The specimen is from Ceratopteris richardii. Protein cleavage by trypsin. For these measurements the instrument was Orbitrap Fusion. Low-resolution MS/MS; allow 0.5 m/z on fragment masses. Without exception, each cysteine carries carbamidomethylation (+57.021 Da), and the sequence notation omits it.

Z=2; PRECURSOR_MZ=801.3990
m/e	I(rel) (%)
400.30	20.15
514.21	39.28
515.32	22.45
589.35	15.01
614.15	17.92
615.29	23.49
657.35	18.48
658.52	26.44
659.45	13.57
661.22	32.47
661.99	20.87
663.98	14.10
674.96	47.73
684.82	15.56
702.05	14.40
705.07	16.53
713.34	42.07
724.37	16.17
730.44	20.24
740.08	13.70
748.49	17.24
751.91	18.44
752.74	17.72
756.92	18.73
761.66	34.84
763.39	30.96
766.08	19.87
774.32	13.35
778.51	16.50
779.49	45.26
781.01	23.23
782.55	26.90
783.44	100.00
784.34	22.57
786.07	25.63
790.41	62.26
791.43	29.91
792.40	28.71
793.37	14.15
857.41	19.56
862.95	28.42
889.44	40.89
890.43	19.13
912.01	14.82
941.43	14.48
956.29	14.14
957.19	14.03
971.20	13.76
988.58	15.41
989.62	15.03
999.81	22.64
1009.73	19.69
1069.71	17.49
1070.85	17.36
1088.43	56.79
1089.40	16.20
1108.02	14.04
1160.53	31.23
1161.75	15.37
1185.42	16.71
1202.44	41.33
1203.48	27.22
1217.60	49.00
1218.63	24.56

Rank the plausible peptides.
GDIVGGDVVEFNPQR
Confidence: confident, 99%

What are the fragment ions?
400.30 -> y3+; 514.21 -> y4+; 661.22 -> y5+; 790.41 -> y6+; 889.44 -> y7+; 988.58 -> y8+; 1160.53 -> y10+; 1217.60 -> y11+; 713.34 -> b8+; 941.43 -> b10+; 1088.43 -> b11+; 1202.44 -> b12+; 791.43 -> y6+ M+1; 890.43 -> y7+ M+1; 1089.40 -> b11+ M+1; 1203.48 -> b12+ M+1; 1218.63 -> y11+ M+1

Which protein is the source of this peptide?
arginase (KP509_02G109800, A0A8T2VHU3), residues 300 to 314.

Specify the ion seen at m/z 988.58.
The annotation at m/z 988.58 is y8+, which stands for the last 8 residues (VVEFNPQR), charge 1+.

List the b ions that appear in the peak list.
b8, b10, b11 and b12.